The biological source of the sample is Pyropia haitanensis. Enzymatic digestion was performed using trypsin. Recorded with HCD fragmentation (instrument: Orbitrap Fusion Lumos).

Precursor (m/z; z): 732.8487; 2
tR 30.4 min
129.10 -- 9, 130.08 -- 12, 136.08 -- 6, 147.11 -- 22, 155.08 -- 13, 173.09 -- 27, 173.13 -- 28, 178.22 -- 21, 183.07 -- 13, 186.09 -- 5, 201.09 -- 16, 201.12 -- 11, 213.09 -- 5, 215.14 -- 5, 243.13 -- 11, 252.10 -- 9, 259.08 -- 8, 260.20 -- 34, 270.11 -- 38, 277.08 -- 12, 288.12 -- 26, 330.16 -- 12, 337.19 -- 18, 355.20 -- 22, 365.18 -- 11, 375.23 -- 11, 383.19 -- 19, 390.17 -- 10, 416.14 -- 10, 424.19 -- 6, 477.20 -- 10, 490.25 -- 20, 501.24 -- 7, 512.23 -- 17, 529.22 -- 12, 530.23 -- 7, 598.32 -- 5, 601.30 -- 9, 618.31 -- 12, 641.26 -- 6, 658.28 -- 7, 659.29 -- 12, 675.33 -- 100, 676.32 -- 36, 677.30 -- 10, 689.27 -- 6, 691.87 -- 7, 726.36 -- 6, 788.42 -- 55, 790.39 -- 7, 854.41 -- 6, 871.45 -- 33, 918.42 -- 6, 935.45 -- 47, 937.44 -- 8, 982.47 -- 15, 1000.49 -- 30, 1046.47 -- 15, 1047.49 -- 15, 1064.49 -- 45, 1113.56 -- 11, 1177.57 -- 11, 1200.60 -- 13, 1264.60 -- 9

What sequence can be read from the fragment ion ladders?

Given a precursor m/z of 732.8487 and a charge of 2+, the neutral mass equals 1463.683 Da.

Stepping through the y ions from the C-terminus, beginning from water plus a proton (19.018):
y1 147.11: +128.09 = K
y2 260.20: +113.09 = L/I
y3 375.23: +115.03 = D
y4 490.25: +115.02 = D
y5 618.31: +128.06 = Q
y6 675.33: +57.02 = G
y7 788.42: +113.09 = L/I
y8 935.45: +147.03 = M(+15.99)
y9 1064.49: +129.04 = E
y10 1177.57: +113.08 = L/I
y11 1264.60: +87.03 = S
MH+ minus the last y ion: 200.09 = possibly A + E (order not shown)

The b-ion series, read from the N-terminus, with a start of 1.007 (one proton):
b2 201.09: +200.08 = possibly A + E (order not shown)
b3 288.12: +87.03 = S

Putting the steps together: [gap 200.08]SLEM[+15.9949]LGQDDLK. This is not a full sequence. I and L are not distinguished.

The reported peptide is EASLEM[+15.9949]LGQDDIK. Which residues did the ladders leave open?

EA accounts for the 200.08 gap (calc. 200.080).
Its calculated mass is 1463.681 Da, and the precursor gives 1463.683.

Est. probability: 99%
Peak assignments:
147.11  y1+
260.20  y2+
375.23  y3+
490.25  y4+
618.31  y5+
675.33  y6+
788.42  y7+
935.45  y8+
1064.49  y9+
1177.57  y10+
1264.60  y11+
201.09  b2+
288.12  b3+
129.10  y1-H2O+
130.08  y1-NH3+
871.45  y8-CH4SO+
918.42  y8-NH3+
1000.49  y9-CH4SO+
1046.47  y9-H2O+
1200.60  y11-CH4SO+
183.07  b2-H2O+
270.11  b3-H2O+
383.19  b4-H2O+
512.23  b5-H2O+
726.36  b7-CH4SO+
173.09  a2+
173.13  int SL-CO
186.09  int GQ
201.12  int SL
215.14  int LE-CO
243.13  int LE
277.08  int EM[+15.9949]
330.16  int SLE
390.17  int LEM[+15.9949]
416.14  int GQDD
477.20  int SLEM[+15.9949]